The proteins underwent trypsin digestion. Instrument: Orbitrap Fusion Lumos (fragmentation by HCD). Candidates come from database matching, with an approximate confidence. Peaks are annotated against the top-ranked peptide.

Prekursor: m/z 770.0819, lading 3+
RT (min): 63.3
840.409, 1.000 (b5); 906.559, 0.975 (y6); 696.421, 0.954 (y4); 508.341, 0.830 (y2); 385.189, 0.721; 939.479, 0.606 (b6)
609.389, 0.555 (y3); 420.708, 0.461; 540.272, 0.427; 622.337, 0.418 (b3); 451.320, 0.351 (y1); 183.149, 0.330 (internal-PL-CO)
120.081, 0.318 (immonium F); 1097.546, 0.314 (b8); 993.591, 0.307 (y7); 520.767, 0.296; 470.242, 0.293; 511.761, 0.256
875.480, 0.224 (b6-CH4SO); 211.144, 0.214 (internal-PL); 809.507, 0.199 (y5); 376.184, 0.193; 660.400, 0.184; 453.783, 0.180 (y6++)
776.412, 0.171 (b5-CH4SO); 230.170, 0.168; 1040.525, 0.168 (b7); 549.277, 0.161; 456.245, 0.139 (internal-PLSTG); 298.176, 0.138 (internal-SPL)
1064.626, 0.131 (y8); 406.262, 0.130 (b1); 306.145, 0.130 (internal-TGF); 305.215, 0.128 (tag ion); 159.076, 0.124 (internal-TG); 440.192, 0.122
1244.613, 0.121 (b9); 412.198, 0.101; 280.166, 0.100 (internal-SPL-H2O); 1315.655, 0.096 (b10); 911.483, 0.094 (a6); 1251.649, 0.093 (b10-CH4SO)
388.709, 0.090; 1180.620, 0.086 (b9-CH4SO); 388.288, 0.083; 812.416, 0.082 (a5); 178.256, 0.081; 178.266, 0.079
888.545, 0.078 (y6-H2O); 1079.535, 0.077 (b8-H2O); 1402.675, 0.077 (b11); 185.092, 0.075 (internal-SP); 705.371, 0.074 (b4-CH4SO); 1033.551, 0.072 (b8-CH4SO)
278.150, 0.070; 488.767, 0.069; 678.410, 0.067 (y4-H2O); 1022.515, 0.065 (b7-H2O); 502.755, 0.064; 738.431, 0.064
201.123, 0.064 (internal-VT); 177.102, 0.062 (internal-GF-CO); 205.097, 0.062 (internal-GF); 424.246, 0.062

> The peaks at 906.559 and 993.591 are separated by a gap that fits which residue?
Measured gap 87.032 versus residue mass 87.032: a match to serine (S).

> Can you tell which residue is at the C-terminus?
Lysine, written K.

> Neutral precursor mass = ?
Neutral mass: 2307.224 Da; formula: (m/z − 1.00728) × 3.

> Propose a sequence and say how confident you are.
* [TMTpro]-TTDM[Oxidation]AVTGFASPLSTGK[TMTpro] (99%)

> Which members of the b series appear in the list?
b1, b3, b5, b6, b7, b8, b9, b10 and b11.

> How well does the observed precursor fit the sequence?
m/z calculated: 770.0832. Resulting error: -1.7 ppm.